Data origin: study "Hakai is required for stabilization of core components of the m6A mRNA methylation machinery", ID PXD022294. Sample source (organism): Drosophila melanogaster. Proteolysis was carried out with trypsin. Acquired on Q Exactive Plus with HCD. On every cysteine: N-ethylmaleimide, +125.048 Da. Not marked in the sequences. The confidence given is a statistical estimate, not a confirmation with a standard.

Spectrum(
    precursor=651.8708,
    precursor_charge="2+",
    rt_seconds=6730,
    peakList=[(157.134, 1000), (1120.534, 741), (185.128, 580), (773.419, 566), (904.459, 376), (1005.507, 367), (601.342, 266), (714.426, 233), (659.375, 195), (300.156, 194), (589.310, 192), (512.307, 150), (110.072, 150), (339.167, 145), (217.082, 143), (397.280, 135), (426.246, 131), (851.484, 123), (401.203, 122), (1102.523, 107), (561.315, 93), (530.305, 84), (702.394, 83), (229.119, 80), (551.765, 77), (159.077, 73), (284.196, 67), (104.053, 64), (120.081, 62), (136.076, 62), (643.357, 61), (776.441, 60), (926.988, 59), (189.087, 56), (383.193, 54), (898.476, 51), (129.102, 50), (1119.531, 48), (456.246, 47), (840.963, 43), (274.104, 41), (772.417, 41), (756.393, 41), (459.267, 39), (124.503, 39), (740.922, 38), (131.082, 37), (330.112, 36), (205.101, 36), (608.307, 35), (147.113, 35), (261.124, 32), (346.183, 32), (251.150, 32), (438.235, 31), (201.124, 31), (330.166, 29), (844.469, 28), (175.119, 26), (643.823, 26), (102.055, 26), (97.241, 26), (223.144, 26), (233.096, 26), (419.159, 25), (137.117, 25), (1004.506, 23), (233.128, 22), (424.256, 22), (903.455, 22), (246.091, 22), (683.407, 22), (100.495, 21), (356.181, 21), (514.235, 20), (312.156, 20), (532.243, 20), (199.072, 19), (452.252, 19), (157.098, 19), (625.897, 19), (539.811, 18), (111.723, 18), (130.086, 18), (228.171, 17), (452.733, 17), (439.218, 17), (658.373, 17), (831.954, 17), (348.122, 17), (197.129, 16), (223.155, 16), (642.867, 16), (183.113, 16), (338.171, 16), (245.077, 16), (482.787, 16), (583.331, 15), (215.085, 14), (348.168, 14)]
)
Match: (-17.03)-QLNLHLAALNGR [99%]
PTMs: cyclisation to pyroglutamate on the N-terminus | Precursor mass error: +5.1 ppm | Matched intensity: 21% | Bonds covered: 9 of 11 | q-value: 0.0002 | Protein: RNA-binding protein NOB1 (Dmel\CG2972, Q9W2Y4) | Location: 306-317 | Species: Drosophila melanogaster | Neutral mass: 1301.727 Da | Order taken from the database: Q1-L2, N10-G11
Assigned peaks: 175.119 -> y1 | 346.183 -> y3 | 459.267 -> y4 | 530.305 -> y5 | 601.342 -> y6 | 714.426 -> y7 | 851.484 -> y8 | 426.246 -> y8²⁺ | 482.787 -> y9²⁺ | 539.811 -> y10²⁺ | 339.167 -> b3 | 452.252 -> b4 | 589.310 -> b5 | 702.394 -> b6 | 844.469 -> b8 | 197.129 -> a2 | 424.256 -> a4 | 561.315 -> a5 | 642.867 -> precursor-H2O²⁺ | 643.357 -> precursor-NH3²⁺ | 110.072 -> imm. H